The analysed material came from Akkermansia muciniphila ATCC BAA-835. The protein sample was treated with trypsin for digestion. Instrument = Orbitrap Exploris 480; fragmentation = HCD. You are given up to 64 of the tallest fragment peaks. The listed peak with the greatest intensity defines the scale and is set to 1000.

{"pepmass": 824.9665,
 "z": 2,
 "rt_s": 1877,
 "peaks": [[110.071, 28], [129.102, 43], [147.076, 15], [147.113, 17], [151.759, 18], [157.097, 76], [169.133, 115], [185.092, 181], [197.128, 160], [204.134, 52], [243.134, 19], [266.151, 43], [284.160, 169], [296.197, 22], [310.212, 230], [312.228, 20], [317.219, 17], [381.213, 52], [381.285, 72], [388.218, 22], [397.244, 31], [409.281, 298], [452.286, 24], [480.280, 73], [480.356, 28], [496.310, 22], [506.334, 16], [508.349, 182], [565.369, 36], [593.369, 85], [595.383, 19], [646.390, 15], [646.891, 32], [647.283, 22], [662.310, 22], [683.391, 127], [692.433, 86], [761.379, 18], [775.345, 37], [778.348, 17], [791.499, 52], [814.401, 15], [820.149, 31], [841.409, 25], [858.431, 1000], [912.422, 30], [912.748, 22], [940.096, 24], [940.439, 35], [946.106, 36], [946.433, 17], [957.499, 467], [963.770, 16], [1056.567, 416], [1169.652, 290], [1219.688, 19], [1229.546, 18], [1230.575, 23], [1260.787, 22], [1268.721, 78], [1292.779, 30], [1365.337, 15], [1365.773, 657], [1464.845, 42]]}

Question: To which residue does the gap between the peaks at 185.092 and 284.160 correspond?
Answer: The peaks are 99.068 apart, matching valine (V) with residue mass 99.068.

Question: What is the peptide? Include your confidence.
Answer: SPVPVLVVPVTREEQ
Estimated confidence: confident

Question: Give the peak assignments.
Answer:
147.076 → y1
157.097 → a2
169.133 → int PV-CO
185.092 → b2
197.128 → int PV
266.151 → b3-H2O
284.160 → b3
296.197 → int VPV
310.212 → int PVL
312.228 → int VLV
381.213 → b4
397.244 → int VPVT
409.281 → int VPVL
452.286 → a5
480.280 → b5
506.334 → int PVPVL
508.349 → int PVLVV
565.369 → a6
593.369 → b6
662.310 → y5
683.391 → y12^2+
692.433 → b7
761.379 → y6
791.499 → b8
841.409 → y7-NH3
858.431 → y7
957.499 → y8
1056.567 → y9
1169.652 → y10
1268.721 → y11
1365.773 → y12
1464.845 → y13

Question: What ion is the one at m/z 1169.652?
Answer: m/z 1169.652 corresponds to y10, i.e. the last 10 residues (LVVPVTREEQ), charge 1+.

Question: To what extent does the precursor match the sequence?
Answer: That is an error of -0.7 ppm, since the calculated m/z is 824.9671.